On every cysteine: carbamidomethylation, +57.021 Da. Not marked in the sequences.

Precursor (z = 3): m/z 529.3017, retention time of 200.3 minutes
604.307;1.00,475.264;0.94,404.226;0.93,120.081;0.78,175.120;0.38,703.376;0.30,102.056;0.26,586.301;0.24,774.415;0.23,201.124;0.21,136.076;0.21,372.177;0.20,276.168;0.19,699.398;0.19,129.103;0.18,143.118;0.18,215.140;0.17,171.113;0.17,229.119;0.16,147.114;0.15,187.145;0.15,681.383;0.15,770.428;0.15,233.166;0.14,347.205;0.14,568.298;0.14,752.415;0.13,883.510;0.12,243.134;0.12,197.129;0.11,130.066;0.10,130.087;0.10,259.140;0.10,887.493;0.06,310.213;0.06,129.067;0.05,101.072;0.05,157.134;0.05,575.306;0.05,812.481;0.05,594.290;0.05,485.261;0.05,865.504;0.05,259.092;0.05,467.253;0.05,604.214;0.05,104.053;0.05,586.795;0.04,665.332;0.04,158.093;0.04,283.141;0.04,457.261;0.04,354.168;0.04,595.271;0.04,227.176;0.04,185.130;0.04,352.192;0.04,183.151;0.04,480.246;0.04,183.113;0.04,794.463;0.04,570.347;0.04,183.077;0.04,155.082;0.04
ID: LTLEELLAVEAGATR (confidence 0.99)
Mods: none; Molecular formula: C69H120N18O24; Matched intensity: 72%; Protein match: U8 snoRNA-decapping enzyme (NUDT16, Q96DE0); Species: Homo sapiens; Order not shown by the fragments: L1-T2, L3-L6
Fragment matches:
- 101.07: AG-CO internal
- 102.06: E immonium
- 129.07: AG internal
- 143.12: AV-CO internal
- 157.13: LA-CO internal
- 158.09: y1-NH3
- 171.11: AV internal
- 175.12: y1
- 185.13: LA internal
- 187.15: a2
- 197.13: b2-H2O
- 201.12: VE-CO internal
- 215.14: b2
- 227.18: LL internal
- 229.12: VE internal
- 243.13: LE internal
- 259.09: EE internal
- 259.14: y2-NH3
- 276.17: y2
- 310.21: b3-H2O
- 347.21: y3
- 352.19: y7++
- 354.17: LEE-H2O internal
- 372.18: LEE internal
- 404.23: y4
- 475.26: y5
- 485.26: LEEL internal
- 568.30: b5-H2O
- 604.31: y6
- 681.38: b6-H2O
- 699.40: b6
- 703.38: y7
- 774.42: y8
- 794.46: b7-H2O
- 812.48: b7
- 865.50: b8-H2O
- 883.51: b8
- 887.49: y9

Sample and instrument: Derived from Homo sapiens. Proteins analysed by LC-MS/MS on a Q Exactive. Conditions of this sample: method: Q Exactive, LC-MS/MS. The protein sample was treated with trypsin for digestion. The technique used to fragment the peptides was HCD.